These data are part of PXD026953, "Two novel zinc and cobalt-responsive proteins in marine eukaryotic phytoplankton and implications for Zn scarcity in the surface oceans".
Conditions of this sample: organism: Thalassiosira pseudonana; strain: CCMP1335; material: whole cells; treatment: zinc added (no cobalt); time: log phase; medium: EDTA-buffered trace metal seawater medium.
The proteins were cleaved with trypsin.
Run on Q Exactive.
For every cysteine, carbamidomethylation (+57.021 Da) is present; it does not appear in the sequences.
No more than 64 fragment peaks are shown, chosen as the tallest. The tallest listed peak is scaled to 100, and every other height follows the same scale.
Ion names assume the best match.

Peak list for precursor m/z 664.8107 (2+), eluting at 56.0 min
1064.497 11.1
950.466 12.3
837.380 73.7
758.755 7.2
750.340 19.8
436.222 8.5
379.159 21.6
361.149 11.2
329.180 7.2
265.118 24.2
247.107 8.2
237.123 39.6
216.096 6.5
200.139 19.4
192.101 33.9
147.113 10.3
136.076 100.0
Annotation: y1 147.11; y4 436.22; y7 750.34; y8 837.38; y9 950.47; y10 1064.50; b2 265.12; b3 379.16; b2-H2O 247.11; b3-H2O 361.15; a2 237.12; int. TN 216.10; int. TNL 329.18; immonium Y 136.08
Likeliest peptide: YTNLSGQEGTMK
ID confidence: 0.99
Not ruled out: n/a
Modified residues: none; Elemental formula: C55H89N15O21S; Calculated mass: 1327.6078 Da; Explained intensity: 85%; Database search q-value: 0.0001; Protein: Carbamoyl-phosphate synthase (glutamine-hydrolyzing) (THAPSDRAFT_24248, B8C8T5); Position in protein: 905-916; Neutral mass: 1327.607 Da; Residues the ladder does not order: Y1-T2, G6-E8, G9-M11